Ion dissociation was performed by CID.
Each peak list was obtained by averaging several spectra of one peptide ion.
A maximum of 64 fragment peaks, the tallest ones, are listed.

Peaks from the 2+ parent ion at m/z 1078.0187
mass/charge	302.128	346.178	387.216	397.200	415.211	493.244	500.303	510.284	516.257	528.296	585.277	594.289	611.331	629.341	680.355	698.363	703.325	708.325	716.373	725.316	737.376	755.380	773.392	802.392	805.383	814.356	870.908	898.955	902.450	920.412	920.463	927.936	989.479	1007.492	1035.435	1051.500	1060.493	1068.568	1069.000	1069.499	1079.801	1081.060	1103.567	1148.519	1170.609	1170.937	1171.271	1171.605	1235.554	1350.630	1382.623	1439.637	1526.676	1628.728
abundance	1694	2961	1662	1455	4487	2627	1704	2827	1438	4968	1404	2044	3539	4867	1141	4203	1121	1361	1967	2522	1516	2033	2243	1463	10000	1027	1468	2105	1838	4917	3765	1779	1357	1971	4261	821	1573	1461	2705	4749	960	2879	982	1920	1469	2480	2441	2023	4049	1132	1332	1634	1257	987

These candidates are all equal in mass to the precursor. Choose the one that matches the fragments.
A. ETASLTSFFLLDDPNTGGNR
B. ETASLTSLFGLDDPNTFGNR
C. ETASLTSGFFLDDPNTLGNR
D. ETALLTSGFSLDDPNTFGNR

The answer is D, ETALLTSGFSLDDPNTFGNR. Matches among the b and y ions: 3 for A, 11 for B, 2 for C and 23 for D.

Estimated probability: 0.99
Interpreted peaks: 346.178 is y3, 493.244 is y4, 594.289 is y5, 708.325 is y6, 805.383 is y7, 920.412 is y8, 1035.435 is y9, 1148.519 is y10, 1235.554 is y11, 1382.623 is y12, 1439.637 is y13, 1526.676 is y14, 814.356 is y15^2, 870.908 is y16^2, 302.128 is b3, 415.211 is b4, 528.296 is b5, 629.341 is b6, 716.373 is b7, 773.392 is b8, 920.463 is b9, 1007.492 is b10, 1350.630 is b13, 397.200 is b4-18, 510.284 is b5-18, 611.331 is b6-18, 698.363 is b7-18, 755.380 is b8-18, 902.450 is b9-18, 989.479 is b10-18, 387.216 is a4, 500.303 is a5, 1069.000 is p-18^2, 1069.499 is p-17^2